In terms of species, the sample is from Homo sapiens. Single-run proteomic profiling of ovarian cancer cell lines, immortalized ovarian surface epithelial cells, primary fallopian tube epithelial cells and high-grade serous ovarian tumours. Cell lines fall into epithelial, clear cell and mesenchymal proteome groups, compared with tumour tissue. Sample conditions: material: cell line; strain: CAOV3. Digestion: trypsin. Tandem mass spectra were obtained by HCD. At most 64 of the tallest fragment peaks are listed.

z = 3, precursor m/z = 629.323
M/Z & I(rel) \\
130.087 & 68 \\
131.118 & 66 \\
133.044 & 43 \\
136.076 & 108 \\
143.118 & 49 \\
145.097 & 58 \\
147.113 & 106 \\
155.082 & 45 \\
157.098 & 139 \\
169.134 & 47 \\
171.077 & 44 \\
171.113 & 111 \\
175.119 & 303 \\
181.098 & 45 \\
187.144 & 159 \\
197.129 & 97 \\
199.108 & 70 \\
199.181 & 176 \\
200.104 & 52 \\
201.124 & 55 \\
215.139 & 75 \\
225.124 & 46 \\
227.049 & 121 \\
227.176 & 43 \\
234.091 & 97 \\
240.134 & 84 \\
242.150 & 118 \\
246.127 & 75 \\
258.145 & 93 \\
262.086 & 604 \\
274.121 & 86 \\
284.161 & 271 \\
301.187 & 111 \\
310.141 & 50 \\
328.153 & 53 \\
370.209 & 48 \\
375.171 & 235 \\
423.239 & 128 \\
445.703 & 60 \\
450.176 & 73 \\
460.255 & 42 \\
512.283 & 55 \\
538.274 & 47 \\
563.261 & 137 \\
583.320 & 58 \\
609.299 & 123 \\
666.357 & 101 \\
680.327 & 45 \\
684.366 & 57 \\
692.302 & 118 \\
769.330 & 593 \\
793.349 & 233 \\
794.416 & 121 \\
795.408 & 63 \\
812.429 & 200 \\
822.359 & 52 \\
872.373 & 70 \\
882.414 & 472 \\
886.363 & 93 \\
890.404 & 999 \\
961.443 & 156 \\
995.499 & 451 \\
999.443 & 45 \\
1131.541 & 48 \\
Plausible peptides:
- IQQAAATAGLAPTELC(cam)DR: 99%
PTMs: carbamidomethylation on C16
Intensity explained: 36%
Bond coverage: 14 of 17
Organism: Homo sapiens
Observed mass: 1884.947 Da
Fragment matches:
  133.044 immonium C(cam)
  175.119 y1
  225.124 b2-NH3
  242.150 b2
  370.209 b3
  423.239 b4-H2O
  445.703 y7^2+
  450.176 y3
  512.283 b5
  563.261 y4
  583.320 b6
  666.357 b7-H2O
  684.366 b7
  692.302 y5
  793.349 y6
  794.416 b9-H2O
  795.408 b9-NH3
  812.429 b9
  890.404 y7
  961.443 y8
  1131.541 y10